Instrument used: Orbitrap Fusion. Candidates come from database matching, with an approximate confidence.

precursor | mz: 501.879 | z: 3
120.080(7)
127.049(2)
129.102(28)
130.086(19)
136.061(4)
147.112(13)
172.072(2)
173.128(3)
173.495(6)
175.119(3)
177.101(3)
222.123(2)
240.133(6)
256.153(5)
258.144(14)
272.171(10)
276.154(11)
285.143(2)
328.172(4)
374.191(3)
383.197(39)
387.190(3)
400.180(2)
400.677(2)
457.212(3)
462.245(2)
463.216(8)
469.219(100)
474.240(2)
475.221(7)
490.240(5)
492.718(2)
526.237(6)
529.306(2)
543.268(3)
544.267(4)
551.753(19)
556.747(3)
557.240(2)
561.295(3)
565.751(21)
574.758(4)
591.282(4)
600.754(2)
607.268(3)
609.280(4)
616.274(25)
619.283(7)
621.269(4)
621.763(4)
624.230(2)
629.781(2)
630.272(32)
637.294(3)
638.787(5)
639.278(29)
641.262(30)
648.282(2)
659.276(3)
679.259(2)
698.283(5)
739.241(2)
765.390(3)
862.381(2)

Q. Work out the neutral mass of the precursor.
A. 1502.615 Da, obtained as 3 × (m/z − 1.00728).

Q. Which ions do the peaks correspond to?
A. 469.22 [p-98^3], 383.20 [y6^2], 630.27 [b11-98^2], 641.26 [b6-98], 129.10 [y1-18], 565.75 [b10-98^2], 130.09 [y1-17], 258.14 [y2-18], 147.11 [y1], 276.15 [y2], 120.08 [Imm-F], 475.22 [y8-98^2], 526.24 [b5-98], 698.28 [b7-98], 490.24 [int(GFRE)], 544.27 [y4-17], 328.17 [b3], 561.30 [y4], 387.19 [y3-18], 765.39 [y6], 457.21 [b4], 374.19 [y6-18^2], 679.26 [b11^2], 172.07 [b2], 739.24 [b6]

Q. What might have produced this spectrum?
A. GNRES[Phospho]DGFREEK
Assignment confidence: 0.99

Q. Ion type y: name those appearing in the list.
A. y1, y2, y4 and y6.

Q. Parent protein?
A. Bcl-2-associated transcription factor 1 (BCLAF1, Q9NYF8), residues 446 to 457.

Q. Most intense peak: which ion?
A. It is p-98^3 at m/z 469.219: the whole peptide after loss of phosphoric acid.

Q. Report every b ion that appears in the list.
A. b2, b3, b4, b6 and b11.